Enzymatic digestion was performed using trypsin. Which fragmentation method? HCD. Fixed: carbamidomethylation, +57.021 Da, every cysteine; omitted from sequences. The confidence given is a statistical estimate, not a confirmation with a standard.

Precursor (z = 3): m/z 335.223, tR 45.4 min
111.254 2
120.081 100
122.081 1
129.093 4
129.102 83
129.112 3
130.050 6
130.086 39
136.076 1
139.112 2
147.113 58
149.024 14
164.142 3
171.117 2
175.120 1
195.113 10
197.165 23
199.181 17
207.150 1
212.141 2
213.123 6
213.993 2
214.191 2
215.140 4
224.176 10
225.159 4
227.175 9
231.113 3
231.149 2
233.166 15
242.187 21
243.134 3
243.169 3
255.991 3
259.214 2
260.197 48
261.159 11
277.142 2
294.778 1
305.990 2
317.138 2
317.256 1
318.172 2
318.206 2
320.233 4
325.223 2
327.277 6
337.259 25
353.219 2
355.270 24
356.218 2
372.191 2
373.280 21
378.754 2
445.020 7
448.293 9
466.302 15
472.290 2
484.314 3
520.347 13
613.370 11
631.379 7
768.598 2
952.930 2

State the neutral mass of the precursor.
1002.647 Da = 3 × (m/z − 1.00728).

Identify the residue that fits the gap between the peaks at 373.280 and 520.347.
Taking the difference yields 147.067, in agreement with phenylalanine (F), residue mass 147.068.

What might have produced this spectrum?
1. KLIEFLLK (99%)

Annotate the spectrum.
{"147.113": "y1", "260.197": "y2", "373.280": "y3", "520.347": "y4", "242.187": "b2", "355.270": "b3", "484.314": "b4", "631.379": "b5", "129.102": "y1-H2O", "130.086": "y1-NH3", "243.169": "y2-NH3", "224.176": "b2-H2O", "225.159": "b2-NH3", "337.259": "b3-H2O", "466.302": "b4-H2O", "613.370": "b5-H2O", "214.191": "a2", "327.277": "a3", "199.181": "LI-CO internal", "215.140": "IE-CO internal", "227.175": "LI internal", "233.166": "FL-CO internal", "243.134": "IE internal", "261.159": "FL internal", "356.218": "LIE internal", "120.081": "Imm-F"}

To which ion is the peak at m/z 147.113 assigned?
The ion y1 gives the peak at m/z 147.113; it corresponds to the last residue (K), charge 1+.